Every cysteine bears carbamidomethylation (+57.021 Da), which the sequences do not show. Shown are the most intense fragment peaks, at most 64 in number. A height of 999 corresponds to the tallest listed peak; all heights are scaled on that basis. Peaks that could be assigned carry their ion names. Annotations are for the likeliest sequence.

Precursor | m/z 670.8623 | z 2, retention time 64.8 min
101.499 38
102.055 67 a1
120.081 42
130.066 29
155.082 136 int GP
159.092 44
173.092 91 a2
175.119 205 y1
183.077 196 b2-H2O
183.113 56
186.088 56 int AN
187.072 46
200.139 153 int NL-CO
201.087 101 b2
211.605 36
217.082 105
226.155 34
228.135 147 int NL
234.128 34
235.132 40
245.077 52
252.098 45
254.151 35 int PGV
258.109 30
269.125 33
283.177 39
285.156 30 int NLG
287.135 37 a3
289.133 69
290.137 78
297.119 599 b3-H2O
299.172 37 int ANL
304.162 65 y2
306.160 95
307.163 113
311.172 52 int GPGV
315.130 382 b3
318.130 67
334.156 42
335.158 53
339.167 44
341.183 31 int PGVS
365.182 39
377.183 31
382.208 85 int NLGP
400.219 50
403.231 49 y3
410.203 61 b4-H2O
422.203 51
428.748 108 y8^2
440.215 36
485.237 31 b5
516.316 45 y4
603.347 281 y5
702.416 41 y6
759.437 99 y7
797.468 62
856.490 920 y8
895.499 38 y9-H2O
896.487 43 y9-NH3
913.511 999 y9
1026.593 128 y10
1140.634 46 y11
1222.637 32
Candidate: EANLGPGVSIVER (confidence 0.99)
PTMs: none
Theoretical neutral mass: 1339.7096 Da
Error: +0.3 ppm
Protein match: Laminin subunit beta-1 (LAMB1, P07942)
Protein's organism: Homo sapiens
Stretches of unproven order: E1-A2

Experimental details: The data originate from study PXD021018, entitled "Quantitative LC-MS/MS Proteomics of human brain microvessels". The sample under study is from Homo sapiens. Experimental condition: material: brain microvessels; extract: tryptic peptides (FASP). Enzyme: trypsin. Which instrument and fragmentation? Q Exactive HF and HCD.